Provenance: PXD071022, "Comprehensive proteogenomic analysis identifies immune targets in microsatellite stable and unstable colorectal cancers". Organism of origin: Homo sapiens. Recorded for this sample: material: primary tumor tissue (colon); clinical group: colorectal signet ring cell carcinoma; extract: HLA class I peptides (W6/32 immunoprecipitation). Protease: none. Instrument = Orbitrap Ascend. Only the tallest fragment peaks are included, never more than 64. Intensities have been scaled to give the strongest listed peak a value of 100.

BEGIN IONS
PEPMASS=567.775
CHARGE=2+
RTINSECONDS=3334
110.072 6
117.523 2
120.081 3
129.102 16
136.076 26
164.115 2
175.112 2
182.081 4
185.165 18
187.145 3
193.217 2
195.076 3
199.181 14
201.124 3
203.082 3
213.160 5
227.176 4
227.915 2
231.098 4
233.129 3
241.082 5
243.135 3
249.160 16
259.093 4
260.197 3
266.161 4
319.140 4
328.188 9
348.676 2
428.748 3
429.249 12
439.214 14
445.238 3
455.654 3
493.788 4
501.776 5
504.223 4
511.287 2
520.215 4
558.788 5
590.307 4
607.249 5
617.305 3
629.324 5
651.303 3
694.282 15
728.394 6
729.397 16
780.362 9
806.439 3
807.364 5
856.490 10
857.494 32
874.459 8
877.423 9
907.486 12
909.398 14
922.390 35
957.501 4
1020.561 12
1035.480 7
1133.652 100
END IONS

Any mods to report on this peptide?
No modification to report.

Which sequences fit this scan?
VLDISSNSHY (prob. 99%)

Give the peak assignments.
110.072	imm H
136.076	imm Y
182.081	y1+
185.165	a2+
213.160	b2+
319.140	y2+
328.188	b3+
520.215	y4+
607.249	y5+
694.282	y6+
807.364	y7+
922.390	y8+
1035.480	y9+

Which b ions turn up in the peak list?
b2 and b3.